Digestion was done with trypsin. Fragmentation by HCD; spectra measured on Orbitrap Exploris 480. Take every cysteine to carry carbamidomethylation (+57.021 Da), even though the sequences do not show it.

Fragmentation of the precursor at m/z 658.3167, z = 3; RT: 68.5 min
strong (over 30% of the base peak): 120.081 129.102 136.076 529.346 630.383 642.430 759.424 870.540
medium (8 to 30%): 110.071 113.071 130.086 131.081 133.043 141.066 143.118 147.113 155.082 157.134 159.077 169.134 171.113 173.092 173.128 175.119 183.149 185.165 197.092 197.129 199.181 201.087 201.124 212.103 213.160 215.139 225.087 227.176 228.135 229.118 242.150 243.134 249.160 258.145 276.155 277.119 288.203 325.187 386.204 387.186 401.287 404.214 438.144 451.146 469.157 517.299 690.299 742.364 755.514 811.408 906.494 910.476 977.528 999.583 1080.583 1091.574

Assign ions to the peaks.
* 120.08 = imm F
* 129.10 = y1-H2O
* 130.09 = y1-NH3
* 131.08 = a2
* 133.04 = imm C(cam)
* 136.08 = imm Y
* 141.07 = b2-H2O
* 147.11 = y1
* 155.08 = int. TA-H2O
* 159.08 = b2
* 173.09 = int. TA
* 173.13 = int. SI-CO
* 199.18 = int. LI-CO
* 201.09 = int. AE
* 201.12 = int. SI
* 212.10 = b3-H2O
* 215.14 = int. EL-CO
* 227.18 = int. LI
* 242.15 = int. IQ
* 243.13 = int. EL
* 258.15 = y2-H2O
* 276.16 = y2
* 277.12 = int. FE
* 386.20 = y3-H2O
* 387.19 = y3-NH3
* 404.21 = y3
* 438.14 = int. CYN
* 517.30 = y4
* 630.38 = y5
* 759.42 = y6
* 906.49 = y7
* 977.53 = y8
* 1091.57 = y9

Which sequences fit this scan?
1) GTAESICYNAFELIQEK 99%

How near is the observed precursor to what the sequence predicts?
+1.8 ppm, based on a calculated m/z of 658.3155.